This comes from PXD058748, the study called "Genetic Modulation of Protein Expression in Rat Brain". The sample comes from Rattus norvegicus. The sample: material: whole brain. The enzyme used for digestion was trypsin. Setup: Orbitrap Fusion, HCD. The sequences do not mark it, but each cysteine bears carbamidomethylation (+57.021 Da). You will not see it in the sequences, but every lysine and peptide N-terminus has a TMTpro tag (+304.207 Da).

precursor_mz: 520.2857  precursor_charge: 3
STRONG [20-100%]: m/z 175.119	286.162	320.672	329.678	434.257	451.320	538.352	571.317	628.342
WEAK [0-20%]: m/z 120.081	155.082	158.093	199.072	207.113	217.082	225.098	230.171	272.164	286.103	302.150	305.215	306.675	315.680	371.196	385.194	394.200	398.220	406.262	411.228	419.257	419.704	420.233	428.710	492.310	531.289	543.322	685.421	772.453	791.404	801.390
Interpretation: EHSESFSK [confident]
Explained intensity: 63% | Cleavages seen: 7 of 7 | Protein: Serine/threonine-protein kinase MRCK beta (Cdc42bpb, Q7TT49) | Location: 648-655 | Species: Rattus norvegicus | Order not fixed by the main ion series: none
Assigned peaks: 120.08 = immonium F, 199.07 = internal SE-H2O, 217.08 = internal SE, 225.10 = internal HS, 286.16 = b2 2+, 305.22 = whole tag, 320.67 = b3-H2O 2+, 329.68 = b3 2+, 385.19 = b4-H2O 2+, 394.20 = b4 2+, 406.26 = a1, 428.71 = b5-H2O 2+, 434.26 = b1, 451.32 = y1, 538.35 = y2, 543.32 = a2, 571.32 = b2, 685.42 = y3, 772.45 = y4